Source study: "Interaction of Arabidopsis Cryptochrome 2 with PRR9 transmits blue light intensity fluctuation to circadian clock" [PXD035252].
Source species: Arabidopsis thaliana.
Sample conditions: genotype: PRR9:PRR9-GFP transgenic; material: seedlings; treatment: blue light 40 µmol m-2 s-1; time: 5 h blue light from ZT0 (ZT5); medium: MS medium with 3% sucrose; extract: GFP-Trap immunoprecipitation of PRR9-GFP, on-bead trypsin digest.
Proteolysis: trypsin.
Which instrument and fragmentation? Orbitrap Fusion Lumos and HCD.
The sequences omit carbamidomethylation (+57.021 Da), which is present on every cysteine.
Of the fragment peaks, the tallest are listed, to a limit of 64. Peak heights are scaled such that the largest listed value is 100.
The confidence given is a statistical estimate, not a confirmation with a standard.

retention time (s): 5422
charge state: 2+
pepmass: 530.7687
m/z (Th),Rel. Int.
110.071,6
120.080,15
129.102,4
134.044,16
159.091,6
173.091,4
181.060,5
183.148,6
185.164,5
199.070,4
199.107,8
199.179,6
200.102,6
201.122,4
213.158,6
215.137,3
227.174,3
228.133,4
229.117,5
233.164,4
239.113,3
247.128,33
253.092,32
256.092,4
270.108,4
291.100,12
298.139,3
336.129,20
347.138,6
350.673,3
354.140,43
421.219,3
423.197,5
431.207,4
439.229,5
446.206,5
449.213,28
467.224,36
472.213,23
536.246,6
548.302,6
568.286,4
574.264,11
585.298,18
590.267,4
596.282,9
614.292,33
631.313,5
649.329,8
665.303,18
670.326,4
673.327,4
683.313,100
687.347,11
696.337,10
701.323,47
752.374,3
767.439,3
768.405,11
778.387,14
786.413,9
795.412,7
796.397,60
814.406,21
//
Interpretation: DHTIFSLID - confident
Modifications: none; Chemical formula: C48H73N11O16; Precursor mass error: -0.8 ppm; Intensity explained: 66%; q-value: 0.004; Observed mass: 1059.523 Da; Cleavage: one end was not made by the enzyme
Ion assignments: 134.044 = y1; 247.128 = y2; 253.092 = b2; 354.140 = b3; 467.224 = b4; 614.292 = b5; 701.323 = b6; 814.406 = b7; 229.117 = y2-H2O; 336.129 = b3-H2O; 449.213 = b4-H2O; 596.282 = b5-H2O; 683.313 = b6-H2O; 796.397 = b7-H2O; 439.229 = a4; 673.327 = a6; 786.413 = a7; 199.179 = int(LI-CO); 201.122 = int(SL); 215.137 = int(TI); 227.174 = int(LI); 239.113 = int(HT); 110.071 = H immonium; 120.080 = F immonium